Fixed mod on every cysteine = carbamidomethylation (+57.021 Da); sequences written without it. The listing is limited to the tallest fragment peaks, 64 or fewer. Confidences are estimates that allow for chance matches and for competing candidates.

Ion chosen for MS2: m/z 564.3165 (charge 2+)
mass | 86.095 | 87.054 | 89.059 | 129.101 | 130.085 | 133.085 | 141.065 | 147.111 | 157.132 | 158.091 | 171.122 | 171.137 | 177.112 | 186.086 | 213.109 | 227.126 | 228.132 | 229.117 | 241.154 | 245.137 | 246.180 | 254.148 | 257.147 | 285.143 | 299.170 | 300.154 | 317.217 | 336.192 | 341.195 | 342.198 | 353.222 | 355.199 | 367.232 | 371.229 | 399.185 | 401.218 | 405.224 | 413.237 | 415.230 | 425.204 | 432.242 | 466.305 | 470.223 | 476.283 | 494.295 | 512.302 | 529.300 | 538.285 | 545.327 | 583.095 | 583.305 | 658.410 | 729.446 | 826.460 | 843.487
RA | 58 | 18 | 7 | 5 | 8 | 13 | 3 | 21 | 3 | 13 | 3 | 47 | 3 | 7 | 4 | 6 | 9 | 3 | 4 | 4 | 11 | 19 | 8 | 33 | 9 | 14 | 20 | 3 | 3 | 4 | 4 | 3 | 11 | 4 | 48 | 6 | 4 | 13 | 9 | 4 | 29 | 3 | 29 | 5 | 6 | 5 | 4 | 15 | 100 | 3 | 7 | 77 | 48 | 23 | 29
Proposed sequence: PDEKIVEGIK 25%
Neutral mass: 1126.618 Da
Interpreted peaks:
147.111 → y1
317.217 → y3
545.327 → y5
658.410 → y6
470.223 → b4
583.305 → b5
129.101 → y1-H2O
130.085 → y1-NH3
300.154 → internal-EGI
342.198 → internal-IVE
371.229 → internal-EKI
86.095 → immonium L/I

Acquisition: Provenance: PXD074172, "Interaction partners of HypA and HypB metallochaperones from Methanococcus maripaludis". Species of origin: Methanococcus maripaludis. Peptides were generated by digestion with trypsin. These spectra were measured on Orbitrap Fusion Lumos.